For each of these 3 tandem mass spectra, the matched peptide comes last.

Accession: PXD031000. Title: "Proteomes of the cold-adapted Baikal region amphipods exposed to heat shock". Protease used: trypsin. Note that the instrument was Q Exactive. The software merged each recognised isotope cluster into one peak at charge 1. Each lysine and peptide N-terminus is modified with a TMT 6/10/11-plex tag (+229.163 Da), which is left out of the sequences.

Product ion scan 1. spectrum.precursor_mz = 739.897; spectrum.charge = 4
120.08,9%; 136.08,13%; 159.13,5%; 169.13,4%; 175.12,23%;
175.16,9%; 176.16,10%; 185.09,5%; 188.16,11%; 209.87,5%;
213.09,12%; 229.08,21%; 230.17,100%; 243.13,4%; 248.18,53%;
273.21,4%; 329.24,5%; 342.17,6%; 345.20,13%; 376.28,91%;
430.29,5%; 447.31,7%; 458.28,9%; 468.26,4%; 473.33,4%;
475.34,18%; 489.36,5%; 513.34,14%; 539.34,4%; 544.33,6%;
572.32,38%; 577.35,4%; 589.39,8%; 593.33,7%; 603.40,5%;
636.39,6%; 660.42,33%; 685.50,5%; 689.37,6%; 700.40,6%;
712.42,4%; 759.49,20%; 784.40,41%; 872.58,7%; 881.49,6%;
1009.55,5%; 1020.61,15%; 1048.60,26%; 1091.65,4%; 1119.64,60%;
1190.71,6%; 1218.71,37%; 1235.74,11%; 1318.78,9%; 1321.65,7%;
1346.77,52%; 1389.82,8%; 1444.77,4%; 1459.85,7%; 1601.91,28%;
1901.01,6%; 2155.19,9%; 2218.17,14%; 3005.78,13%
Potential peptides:
1. DLNPDIGTPSDPDKYNELHK with an M+1 precursor (90%)
Molecular formula: C122[13C]12H210N29[15N]3O42
Order not shown by the fragments: P4-D5, I6-T8, P9-D11, P12-D13, K14-L18
Interpreted peaks:
| m/z | ion |
|---|---|
| 230.17 | tag ion |
| 376.28 | y1 |
| 784.40 | b5 |
| 572.32 | b3 |
| 1601.91 | y9 |
| 513.34 | y2 |
| 345.20 | b1 |
| 136.08 | imm. Y |
| 458.28 | b2 |
| 1389.82 | y7 |
| 544.33 | a3 |
| 1901.01 | y12 |
| 430.29 | a2 |

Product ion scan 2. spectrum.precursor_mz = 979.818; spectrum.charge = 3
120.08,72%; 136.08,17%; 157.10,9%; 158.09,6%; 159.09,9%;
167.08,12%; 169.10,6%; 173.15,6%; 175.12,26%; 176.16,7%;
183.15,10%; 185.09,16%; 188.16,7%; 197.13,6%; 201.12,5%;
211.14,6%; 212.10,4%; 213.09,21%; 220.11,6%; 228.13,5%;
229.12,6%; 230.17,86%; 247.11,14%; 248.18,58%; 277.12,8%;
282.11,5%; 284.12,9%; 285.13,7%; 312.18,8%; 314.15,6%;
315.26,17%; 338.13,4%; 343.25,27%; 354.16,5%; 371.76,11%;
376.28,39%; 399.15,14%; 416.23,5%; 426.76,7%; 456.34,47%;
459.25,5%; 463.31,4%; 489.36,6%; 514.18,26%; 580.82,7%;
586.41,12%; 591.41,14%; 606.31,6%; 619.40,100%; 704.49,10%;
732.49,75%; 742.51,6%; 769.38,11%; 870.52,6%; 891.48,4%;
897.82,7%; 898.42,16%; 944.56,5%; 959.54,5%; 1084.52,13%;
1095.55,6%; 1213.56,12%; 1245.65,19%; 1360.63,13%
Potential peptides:
1. LLYIPDADDPSFFESVEYFFHR with an M+1 precursor (99%)
Molecular formula: C138[13C]4H195N28[15N]O39
Order not shown by the fragments: P5-D6, A7-D9, P10-F12, S15-V16
Interpreted peaks:
| m/z | ion |
|---|---|
| 619.40 | b3 |
| 230.17 | tag ion |
| 732.49 | b4 |
| 120.08 | imm. F |
| 456.34 | b2 |
| 343.25 | b1 |
| 175.12 | y1 |
| 514.18 | internal-PDADD |
| 213.09 | internal-PD |
| 1245.65 | b9 |
| 315.26 | a1 |
| 136.08 | imm. Y |
| 185.09 | internal-PS |
| 898.42 | y6 |
| 399.15 | internal-PDAD |
| 591.41 | a3 |
| 1360.63 | y10 |
| 1084.52 | y8 |
| 1213.56 | y9 |
| 167.08 | internal-PS-H2O |
| 769.38 | y5 |
| 183.15 | internal-IP-CO |
| 704.49 | a4 |
| 284.12 | internal-PDA |
| 157.10 | internal-PS-CO |
| 277.12 | internal-FE |
| 312.18 | y2 |
| 285.13 | internal-FH |
| 606.31 | y4 |
| 229.12 | internal-VE |
| 158.09 | y1-NH3 |
| 211.14 | internal-IP |
| 459.25 | y3 |
| 944.56 | b6 |
| 201.12 | internal-VE-CO |

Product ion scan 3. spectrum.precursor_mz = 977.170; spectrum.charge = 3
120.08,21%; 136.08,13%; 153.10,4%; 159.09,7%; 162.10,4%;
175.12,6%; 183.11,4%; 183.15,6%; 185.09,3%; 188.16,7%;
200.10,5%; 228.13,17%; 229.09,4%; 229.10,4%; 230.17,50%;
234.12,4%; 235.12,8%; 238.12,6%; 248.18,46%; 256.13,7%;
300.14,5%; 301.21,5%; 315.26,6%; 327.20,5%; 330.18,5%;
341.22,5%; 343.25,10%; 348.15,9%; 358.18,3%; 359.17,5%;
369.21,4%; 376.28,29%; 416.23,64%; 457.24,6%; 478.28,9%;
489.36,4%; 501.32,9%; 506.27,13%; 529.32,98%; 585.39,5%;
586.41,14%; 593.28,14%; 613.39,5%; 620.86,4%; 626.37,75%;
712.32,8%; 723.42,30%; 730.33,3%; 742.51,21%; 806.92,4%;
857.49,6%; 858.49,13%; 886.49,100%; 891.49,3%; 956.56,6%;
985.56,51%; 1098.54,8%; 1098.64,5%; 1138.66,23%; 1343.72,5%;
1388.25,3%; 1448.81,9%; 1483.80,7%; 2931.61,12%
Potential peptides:
1. ADLPPYVLNMLNNFPSALHPMAQF (99%)
Molecular formula: C133[13C]4H206N31[15N]O35S2
Order not shown by the fragments: N9-M10, L11-F14, P15-L18, P20-F24
Interpreted peaks:
| m/z | ion |
|---|---|
| 886.49 | b6 |
| 529.32 | b3 |
| 626.37 | b4 |
| 416.23 | b2 |
| 985.56 | b7 |
| 230.17 | tag ion |
| 723.42 | b5 |
| 120.08 | imm. F |
| 228.13 | internal-LN |
| 593.28 | y5 |
| 136.08 | imm. Y |
| 858.49 | a6 |
| 506.27 | internal-PSALH |
| 501.32 | a3 |
| 235.12 | internal-HP |
| 1098.54 | y10 |
| 256.13 | internal-PSA |
| 457.24 | internal-PPYV |
| 238.12 | internal-PSA-H2O |
| 301.21 | b1 |
| 359.17 | internal-LNM |
| 300.14 | internal-PMA |
| 200.10 | internal-AQ |
| 327.20 | internal-VLN |
| 1098.64 | b8 |
| 1343.72 | b10 |
| 369.21 | internal-PSAL |
| 229.10 | internal-PM |
| 229.09 | internal-NN |
| 185.09 | internal-PS |
| 730.33 | y6 |
| 358.18 | internal-PPY |